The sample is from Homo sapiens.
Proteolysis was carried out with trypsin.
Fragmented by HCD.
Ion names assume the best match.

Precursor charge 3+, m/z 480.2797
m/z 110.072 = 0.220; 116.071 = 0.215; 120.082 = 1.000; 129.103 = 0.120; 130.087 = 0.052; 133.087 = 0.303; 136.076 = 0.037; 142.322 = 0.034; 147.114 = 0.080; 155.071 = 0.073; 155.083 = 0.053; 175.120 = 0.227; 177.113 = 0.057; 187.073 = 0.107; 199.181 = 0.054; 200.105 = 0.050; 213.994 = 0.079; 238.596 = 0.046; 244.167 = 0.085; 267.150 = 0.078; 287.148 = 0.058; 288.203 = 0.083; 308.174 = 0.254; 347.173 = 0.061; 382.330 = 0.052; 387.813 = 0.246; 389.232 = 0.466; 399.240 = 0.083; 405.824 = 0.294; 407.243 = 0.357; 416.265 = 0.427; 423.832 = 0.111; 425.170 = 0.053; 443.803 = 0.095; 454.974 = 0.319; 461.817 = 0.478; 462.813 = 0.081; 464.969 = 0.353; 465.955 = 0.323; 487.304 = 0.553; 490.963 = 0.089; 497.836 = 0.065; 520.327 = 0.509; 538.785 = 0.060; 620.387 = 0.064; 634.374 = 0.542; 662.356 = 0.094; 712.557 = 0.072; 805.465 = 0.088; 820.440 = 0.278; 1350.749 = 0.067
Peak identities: y1 +R (175.120), y2 +I (288.203), y3 +Q (416.265), y4 +A (487.304), y5 +F (634.374), y7 +GE (820.440), b2 +[Acetyl]-HK (308.174), b3 +V (407.243), b4 +L (520.327), b7 +VGE (805.465), y3-NH3 (399.240), b3-H2O (389.232), GE internal (187.073), AQ internal (200.105), FAQ internal (347.173), Imm-H (110.072), Imm-F (120.082)
Proposed sequence: [Acetyl]-HKVLVGEFAQIR
Conf.: near certain
Not ruled out: -
Elemental formula: C66H107N19O17
Theoretical neutral mass: 1437.8092 Da
Mass error: +5.6 ppm
Protein's organism: Homo sapiens
Neutral mass: 1437.817 Da
Order not fixed by the main ion series: H1-K2, G6-E7